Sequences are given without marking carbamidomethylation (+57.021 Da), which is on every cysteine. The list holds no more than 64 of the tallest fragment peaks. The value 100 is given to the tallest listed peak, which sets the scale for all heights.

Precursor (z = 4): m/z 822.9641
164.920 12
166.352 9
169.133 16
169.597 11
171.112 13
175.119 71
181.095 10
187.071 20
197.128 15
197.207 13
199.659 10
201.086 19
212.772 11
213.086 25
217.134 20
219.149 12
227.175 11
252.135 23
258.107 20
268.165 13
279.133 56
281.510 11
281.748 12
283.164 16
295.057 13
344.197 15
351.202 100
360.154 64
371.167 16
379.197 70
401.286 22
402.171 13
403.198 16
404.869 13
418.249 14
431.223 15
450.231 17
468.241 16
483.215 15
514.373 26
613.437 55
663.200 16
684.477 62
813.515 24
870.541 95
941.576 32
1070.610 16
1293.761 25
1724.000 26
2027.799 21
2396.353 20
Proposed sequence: EPAVAPDFVPFVQLRPLSALAEAGEAVLLLR 90%
Modifications: none
Precursor neutral mass: 3287.827 Da
Fragment matches: 870.54 = y8 | 175.12 = y1 | 379.20 = b4-18 | 360.15 = PDF internal | 684.48 = y6 | 613.44 = y5 | 941.58 = y9 | 514.37 = y4 | 813.52 = y7 | 401.29 = y3 | 258.11 = EAG internal | 450.23 = b5-18 | 1070.61 = y10 | 468.24 = b5 | 344.20 = FVP internal | 268.17 = PAV internal

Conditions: The sample was obtained from Homo sapiens. Experimental condition: strain: HEK-293; material: cells. Digested with trypsin. The spectra were recorded with HCD fragmentation.